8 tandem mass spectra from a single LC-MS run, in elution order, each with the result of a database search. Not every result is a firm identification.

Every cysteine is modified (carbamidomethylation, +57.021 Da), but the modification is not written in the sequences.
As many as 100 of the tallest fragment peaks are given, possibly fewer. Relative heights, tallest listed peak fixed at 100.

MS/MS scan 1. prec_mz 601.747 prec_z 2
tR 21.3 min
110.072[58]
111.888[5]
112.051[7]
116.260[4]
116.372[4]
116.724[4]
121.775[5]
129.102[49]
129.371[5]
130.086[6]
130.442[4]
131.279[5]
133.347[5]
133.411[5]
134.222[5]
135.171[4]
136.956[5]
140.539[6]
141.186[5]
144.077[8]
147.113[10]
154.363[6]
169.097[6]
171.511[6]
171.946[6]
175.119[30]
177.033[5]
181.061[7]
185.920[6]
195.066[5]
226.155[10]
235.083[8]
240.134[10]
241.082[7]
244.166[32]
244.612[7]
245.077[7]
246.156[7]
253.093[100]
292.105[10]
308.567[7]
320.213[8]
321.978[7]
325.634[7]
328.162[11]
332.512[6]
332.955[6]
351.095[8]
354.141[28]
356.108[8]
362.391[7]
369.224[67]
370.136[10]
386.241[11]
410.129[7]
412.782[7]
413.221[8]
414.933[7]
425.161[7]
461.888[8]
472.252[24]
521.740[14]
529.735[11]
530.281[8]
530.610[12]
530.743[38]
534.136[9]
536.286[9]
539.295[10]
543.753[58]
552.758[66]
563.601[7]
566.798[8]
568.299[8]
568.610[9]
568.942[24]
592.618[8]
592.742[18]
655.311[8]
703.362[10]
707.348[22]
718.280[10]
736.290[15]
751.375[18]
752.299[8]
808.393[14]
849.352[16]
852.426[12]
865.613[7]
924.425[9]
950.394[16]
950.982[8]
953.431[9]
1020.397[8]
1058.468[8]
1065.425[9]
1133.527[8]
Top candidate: HDTPDTS(ph)PPR [0.90]; else HDTPDT(ph)SPPR [0.05]
These differ only in where the modification sits.
Peak identities (best match): 253.093 b(2), 369.224 y(3), 552.758 precursor-H3PO4++, 110.072 immonium H, 175.119 y(1), 354.141 b(3), 751.375 y(7)-H3PO4, 592.742 precursor-H2O++, 849.352 y(7), 950.394 y(8), 736.290 b(7)-H3PO4, 852.426 y(8)-H3PO4, 539.295 y(5)-H3PO4, 1065.425 y(9), 235.083 b(2)-H2O, 752.299 y(6)

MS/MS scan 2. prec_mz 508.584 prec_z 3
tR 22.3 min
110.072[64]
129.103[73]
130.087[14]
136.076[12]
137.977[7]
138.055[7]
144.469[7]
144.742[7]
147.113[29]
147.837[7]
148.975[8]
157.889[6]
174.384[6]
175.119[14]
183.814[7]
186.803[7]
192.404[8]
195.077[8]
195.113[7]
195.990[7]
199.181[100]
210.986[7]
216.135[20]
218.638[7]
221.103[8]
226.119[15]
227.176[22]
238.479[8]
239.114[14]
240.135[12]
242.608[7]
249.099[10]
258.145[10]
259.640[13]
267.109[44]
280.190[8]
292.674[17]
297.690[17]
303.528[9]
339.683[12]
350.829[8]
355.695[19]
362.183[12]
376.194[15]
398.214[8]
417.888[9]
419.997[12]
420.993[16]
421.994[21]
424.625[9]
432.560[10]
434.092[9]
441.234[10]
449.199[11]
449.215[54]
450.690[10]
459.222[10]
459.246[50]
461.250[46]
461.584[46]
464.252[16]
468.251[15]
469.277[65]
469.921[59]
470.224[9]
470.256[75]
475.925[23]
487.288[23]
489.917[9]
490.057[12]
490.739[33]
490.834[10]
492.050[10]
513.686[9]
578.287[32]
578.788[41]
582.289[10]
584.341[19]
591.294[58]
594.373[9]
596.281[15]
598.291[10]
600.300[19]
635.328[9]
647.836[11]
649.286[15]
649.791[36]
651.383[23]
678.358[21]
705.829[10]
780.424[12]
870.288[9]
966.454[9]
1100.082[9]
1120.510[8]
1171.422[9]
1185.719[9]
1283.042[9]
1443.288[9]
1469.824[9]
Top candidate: LLSKDDTS(ph)PPKDK [0.65]; else LLSKDDT(ph)SPPKDK [0.15]; else LLS(ph)KDDTSPPKDK [0.05]
These differ only in where the modification sits.
Peak identities (best match): 199.181 a(2), 129.103 y(1)-H2O, 469.277 y(4)-H2O, 147.113 y(1), 475.925 precursor-H3PO4+++, 487.288 y(4), 227.176 b(2), 600.300 y(11)-H3PO4++, 584.341 y(5), 292.674 y(5)++, 649.286 y(11)++, 130.087 y(1)-NH3, 705.829 y(12)++

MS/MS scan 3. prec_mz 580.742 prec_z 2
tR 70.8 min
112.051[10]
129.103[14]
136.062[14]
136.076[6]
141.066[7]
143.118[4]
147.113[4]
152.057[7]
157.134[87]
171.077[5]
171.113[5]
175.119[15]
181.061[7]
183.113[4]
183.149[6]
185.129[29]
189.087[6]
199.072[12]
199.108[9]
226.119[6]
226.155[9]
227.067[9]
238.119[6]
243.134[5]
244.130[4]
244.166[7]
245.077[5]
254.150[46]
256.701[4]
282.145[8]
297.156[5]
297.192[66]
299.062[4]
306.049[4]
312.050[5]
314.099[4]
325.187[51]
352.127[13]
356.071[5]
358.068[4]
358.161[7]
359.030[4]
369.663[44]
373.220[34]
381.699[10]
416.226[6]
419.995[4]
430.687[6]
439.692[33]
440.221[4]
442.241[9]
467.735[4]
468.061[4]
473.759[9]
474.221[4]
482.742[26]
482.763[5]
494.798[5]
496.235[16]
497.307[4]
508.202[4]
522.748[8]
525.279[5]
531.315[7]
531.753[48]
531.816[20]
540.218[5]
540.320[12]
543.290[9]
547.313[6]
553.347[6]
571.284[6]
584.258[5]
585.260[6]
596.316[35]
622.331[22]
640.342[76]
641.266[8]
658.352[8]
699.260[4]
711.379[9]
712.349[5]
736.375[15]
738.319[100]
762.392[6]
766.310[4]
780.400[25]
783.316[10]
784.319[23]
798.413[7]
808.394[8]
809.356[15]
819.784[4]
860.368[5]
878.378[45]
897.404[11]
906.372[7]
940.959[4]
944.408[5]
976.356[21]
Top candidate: AIS(ph)APTS(ph)PTR [0.98]
Peak identities: 738.319 y(6), 157.134 a(2), 640.342 y(6)-H3PO4, 325.187 b(4)-H3PO4, 531.753 precursor-H3PO4++, 254.150 b(3)-H3PO4, 878.378 y(8)-H3PO4, 369.663 y(6)++, 373.220 y(3), 439.692 y(8)-H3PO4++, 185.129 b(2), 976.356 y(8), 496.235 y(9)-H3PO4++, 175.119 y(1), 809.356 y(7), 352.127 b(3), 711.379 y(7)-H3PO4, 442.241 y(4)-H3PO4, 199.108 internal-PT, 543.290 y(5)-H3PO4, 641.266 y(5), 171.113 internal-PT-CO, 540.218 y(4)

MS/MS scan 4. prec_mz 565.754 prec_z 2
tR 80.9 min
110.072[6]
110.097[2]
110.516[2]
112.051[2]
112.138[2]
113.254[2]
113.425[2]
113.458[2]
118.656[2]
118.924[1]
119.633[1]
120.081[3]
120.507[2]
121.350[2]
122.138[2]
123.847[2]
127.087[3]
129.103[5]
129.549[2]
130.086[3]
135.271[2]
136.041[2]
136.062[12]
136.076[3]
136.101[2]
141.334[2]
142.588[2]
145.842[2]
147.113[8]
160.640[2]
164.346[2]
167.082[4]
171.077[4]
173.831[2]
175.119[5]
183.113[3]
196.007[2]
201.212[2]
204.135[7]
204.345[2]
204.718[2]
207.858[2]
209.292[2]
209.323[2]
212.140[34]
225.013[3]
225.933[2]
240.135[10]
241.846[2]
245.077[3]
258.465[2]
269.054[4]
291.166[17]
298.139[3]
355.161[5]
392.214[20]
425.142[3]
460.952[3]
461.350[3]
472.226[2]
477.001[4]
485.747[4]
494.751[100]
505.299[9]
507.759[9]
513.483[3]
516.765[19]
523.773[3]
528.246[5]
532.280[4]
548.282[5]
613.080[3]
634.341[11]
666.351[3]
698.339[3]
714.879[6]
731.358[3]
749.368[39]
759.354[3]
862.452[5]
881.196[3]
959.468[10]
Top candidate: TS(ph)LDEITSGK [0.55]; else T(ph)SLDEITSGK [0.40]
These differ only in where the modification sits.
Peak identities (best match): 749.368 y(7), 392.214 y(4), 516.765 precursor-H3PO4++, 291.166 y(3), 634.341 y(6), 505.299 y(5), 147.113 y(1), 204.135 y(2), 129.103 y(1)-H2O, 862.452 y(8), 171.077 b(2)-H3PO4, 269.054 b(2), 731.358 y(7)-H2O, 130.086 y(1)-NH3

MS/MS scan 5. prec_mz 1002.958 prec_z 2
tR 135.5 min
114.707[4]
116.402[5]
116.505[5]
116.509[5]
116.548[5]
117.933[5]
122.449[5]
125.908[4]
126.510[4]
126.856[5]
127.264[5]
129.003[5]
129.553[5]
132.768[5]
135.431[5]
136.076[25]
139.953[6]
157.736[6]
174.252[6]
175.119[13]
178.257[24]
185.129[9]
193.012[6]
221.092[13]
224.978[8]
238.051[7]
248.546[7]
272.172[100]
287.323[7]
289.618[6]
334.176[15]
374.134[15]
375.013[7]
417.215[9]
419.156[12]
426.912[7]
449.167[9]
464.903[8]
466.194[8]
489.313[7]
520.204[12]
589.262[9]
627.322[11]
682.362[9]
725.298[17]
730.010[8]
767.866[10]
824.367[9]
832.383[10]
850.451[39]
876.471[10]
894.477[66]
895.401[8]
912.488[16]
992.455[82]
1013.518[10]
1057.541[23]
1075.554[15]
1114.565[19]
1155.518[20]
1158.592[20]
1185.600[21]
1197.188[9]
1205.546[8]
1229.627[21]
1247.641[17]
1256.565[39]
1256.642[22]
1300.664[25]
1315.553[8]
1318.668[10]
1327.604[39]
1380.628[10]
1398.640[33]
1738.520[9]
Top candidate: GSEGYLAATYPAVGQTS(ph)PR [0.95]
Peak identities: 272.172 y(2), 992.455 y(9), 894.477 y(9)-H3PO4, 1327.604 y(12), 1256.565 y(11), 1398.640 y(13), 1300.664 y(13)-H3PO4, 136.076 immonium Y, 1057.541 y(10)-H3PO4, 1229.627 y(12)-H3PO4, 1158.592 y(11)-H3PO4, 1155.518 y(10), 725.298 y(6), 334.176 internal-GYL, 175.119 y(1), 221.092 internal-GY, 627.322 y(6)-H3PO4, 1380.628 y(13)-H2O, 832.383 b(9)-H2O, 185.129 internal-LA, 589.262 b(6)-H2O, 824.367 y(7), 895.401 y(8)

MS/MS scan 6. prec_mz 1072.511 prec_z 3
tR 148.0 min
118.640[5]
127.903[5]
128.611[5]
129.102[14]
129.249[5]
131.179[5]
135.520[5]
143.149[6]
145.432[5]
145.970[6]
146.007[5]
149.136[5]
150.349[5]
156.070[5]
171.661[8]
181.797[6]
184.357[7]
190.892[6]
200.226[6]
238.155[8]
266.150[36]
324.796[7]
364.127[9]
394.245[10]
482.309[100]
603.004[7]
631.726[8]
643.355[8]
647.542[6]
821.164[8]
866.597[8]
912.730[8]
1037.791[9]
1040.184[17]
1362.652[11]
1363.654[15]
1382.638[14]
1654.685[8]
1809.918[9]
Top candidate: S(ph)PVKPMDSITSPSIAELHNSVTSCDPPLR [0.60]
Peak identities: 482.309 y(4), 266.150 b(3)-H3PO4, 1382.638 y(12), 1362.652 y(25)++, 394.245 b(4)-H3PO4, 364.127 b(3)

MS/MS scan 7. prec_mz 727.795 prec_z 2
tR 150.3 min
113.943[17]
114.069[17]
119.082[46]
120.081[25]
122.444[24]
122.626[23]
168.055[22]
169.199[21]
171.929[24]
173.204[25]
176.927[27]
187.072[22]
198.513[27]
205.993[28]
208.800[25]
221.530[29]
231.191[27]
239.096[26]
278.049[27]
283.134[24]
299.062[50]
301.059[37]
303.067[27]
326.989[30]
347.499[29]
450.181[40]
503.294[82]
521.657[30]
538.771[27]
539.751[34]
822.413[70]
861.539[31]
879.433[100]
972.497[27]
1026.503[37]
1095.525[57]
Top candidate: TCS(ph)FGGFDLTNR [0.80]; else T(ph)CSFGGFDLTNR [0.10]
These differ only in where the modification sits.
Peak identities (best match): 879.433 y(8), 503.294 y(4), 822.413 y(7), 1095.525 y(10)-H3PO4, 1026.503 y(9), 120.081 immonium F

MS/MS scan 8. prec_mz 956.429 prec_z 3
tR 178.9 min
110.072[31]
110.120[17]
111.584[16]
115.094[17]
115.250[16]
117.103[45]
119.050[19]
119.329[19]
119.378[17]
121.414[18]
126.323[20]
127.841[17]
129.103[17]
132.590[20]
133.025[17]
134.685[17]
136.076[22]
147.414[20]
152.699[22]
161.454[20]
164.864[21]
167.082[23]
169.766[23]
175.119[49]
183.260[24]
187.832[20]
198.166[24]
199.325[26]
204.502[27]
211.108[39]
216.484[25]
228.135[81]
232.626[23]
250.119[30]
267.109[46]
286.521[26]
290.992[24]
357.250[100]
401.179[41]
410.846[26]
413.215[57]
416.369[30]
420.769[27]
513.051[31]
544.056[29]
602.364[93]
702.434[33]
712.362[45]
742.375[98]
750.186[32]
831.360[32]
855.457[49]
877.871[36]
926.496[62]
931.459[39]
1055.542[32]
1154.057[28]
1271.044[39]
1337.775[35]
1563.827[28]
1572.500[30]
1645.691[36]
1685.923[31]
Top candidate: REDLLDLAES(ph)PNASDTECGDEIPLK [0.85]
Peak identities: 357.250 y(3), 742.375 b(6), 926.496 b(8), 855.457 b(7), 401.179 b(3), 931.459 y(8), 1055.542 b(9), 129.103 y(1)-H2O

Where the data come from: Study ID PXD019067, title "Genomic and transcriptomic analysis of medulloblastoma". Organism: Mus musculus. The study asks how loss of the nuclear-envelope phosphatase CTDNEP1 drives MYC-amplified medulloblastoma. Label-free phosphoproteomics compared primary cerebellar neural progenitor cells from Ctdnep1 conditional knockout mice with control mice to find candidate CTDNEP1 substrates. Recorded for this sample: material: cerebellar neural progenitor cells (primary culture); extract: phosphopeptides. Protease: trypsin. Mass spectrometer used: LTQ Orbitrap Elite.